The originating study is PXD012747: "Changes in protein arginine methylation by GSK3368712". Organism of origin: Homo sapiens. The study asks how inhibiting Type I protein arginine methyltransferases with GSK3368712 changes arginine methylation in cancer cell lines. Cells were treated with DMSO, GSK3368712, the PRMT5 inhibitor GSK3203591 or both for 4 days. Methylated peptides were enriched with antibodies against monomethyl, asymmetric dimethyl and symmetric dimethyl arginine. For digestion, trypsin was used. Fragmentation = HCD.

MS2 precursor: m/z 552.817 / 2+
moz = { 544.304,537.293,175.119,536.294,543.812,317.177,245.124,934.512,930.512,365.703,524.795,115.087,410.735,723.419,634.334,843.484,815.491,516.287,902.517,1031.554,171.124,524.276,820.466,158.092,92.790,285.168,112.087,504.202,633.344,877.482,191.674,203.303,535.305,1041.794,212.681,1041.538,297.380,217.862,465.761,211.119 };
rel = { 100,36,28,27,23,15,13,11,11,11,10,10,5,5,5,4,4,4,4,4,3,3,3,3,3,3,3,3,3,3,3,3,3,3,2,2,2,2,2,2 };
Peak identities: 175.12 = y1, 723.42 = y7, 820.47 = y8, 410.74 = y8²⁺, 877.48 = y9, 934.51 = y10, 285.17 = b3, 536.29 = b6, 633.34 = b7, 317.18 = b7²⁺, 365.70 = b8²⁺, 843.48 = b9, 930.51 = b10, 465.76 = b10²⁺, 158.09 = y1-NH3, 245.12 = y2-NH3, 211.12 = b2-NH3, 815.49 = a9, 902.52 = a10, 543.81 = prec-H2O²⁺, 544.30 = prec-NH3²⁺, 112.09 = imm(R-NH3)
Putative peptide: R[+14.0157]GGPPGPPISR [almost certain]
Modified residues: methylation on R1
Formula: C48H81N17O13
Bonds covered: 9 of 10
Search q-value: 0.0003
Source protein: Eukaryotic translation initiation factor 4 gamma 1 (EIF4G1, Q04637)
Protein positions: 1032-1042
Taxon: Homo sapiens
Residues whose order the peaks leave open: P5-G6